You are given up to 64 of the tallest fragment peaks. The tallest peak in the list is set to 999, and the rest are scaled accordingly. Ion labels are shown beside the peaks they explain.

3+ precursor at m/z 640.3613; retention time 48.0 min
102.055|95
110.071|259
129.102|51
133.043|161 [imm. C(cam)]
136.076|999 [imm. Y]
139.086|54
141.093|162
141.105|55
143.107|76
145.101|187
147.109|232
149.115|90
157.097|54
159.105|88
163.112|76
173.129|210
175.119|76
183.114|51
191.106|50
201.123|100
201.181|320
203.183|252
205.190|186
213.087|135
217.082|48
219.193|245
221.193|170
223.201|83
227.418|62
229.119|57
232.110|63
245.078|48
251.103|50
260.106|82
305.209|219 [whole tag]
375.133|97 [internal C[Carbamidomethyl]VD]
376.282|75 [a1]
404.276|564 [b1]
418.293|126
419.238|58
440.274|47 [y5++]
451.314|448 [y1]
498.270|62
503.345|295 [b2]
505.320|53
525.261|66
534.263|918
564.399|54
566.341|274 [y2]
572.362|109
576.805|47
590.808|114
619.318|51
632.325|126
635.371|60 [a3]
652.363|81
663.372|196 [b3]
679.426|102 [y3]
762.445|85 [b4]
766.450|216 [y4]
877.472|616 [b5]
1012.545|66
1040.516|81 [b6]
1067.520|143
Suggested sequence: [iTRAQ8plex]-VVC[Carbamidomethyl]VDYISLDK[iTRAQ8plex]
Confidence: near certain
Close rivals: none
Modified residues: an iTRAQ 8-plex tag on the N-terminus, carbamidomethylation on C3 and an iTRAQ 8-plex tag on K11 | Chemical formula: C72[13C]14H143N19[15N]2O25S | Precursor mass error: -3.9 ppm | Matched intensity: 44% | Backbone bonds with an ion: 10 of 10 | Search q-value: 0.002 | Order not shown by the fragments: none

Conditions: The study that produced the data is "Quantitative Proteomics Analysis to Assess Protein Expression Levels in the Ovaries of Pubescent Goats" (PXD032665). Species: Capra hircus. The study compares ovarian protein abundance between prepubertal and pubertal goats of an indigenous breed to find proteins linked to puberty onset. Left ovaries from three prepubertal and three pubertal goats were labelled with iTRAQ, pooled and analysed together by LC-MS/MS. Proteolysis was carried out with trypsin. MS/MS acquired on Q Exactive HF.